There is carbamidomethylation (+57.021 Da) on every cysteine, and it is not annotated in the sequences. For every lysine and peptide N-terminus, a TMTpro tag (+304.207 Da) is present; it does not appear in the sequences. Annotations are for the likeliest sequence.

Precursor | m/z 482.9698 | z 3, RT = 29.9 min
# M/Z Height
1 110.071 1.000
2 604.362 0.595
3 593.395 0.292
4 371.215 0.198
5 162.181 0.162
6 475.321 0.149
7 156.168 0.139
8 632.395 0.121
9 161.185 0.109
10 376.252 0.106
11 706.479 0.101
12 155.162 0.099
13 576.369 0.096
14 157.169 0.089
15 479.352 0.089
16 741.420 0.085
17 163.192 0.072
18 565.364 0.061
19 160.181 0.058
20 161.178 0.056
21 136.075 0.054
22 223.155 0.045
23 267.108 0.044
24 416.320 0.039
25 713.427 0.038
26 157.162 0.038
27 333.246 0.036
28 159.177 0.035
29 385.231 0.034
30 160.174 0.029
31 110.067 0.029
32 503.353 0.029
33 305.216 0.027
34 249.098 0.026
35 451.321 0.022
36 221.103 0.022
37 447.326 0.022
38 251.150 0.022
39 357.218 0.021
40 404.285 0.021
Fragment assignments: y1 +K at 451.32 | y3 +AA at 593.40 | y4 +L at 706.48 | b3 +N(deam)AL at 604.36 | b4 +H at 741.42 | b4²⁺ at 371.22 | a3 at 576.37 | a4 at 713.43 | int LH-CO at 223.16 | int LH at 251.15 | imm. H at 110.07 | cleaved tag at 305.22
Leading candidate: N(deam)ALHLAAK
Certainty: 0.80

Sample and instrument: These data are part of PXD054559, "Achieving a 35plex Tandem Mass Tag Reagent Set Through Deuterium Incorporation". The sample was prepared from Homo sapiens. Recorded for this sample: material: cells. The protease used was trypsin. MS/MS fragmentation: HCD.